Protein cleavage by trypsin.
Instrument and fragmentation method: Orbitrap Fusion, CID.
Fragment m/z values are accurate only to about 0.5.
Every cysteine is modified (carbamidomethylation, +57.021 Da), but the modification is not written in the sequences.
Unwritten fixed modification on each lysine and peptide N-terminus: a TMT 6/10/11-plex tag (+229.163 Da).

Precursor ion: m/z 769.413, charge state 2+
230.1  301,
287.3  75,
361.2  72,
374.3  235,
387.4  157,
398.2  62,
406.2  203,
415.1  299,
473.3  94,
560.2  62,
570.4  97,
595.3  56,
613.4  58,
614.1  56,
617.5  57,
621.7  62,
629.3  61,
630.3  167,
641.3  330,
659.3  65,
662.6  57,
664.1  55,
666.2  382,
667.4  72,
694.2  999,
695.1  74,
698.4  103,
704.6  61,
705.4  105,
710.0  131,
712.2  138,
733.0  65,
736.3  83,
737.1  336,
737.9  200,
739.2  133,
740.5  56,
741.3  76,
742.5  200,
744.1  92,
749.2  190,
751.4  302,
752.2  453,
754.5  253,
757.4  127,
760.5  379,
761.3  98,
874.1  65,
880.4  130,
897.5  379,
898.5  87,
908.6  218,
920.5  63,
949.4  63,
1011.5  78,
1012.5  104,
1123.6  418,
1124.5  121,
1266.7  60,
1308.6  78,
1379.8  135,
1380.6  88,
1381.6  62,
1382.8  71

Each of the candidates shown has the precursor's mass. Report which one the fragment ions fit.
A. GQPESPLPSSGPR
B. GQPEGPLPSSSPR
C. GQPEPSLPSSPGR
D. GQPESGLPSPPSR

Answer B: GQPEGPLPSSSPR. Ion types: b and y; matched: 7 for A, 9 for B, 5 for C and 7 for D.

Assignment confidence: 99%
Peak assignments: {"y6": 630.3, "y9": 897.5, "y11": 1123.6, "b1": 287.3, "b2": 415.1, "b4": 641.3, "b5": 698.4, "b7": 908.6, "b11": 1266.7, "b2-17": 398.2, "a2": 387.4, "y9-17 or a7": 880.4, "p-18^2": 760.5, "y9+i": 898.5, "y11+i": 1124.5}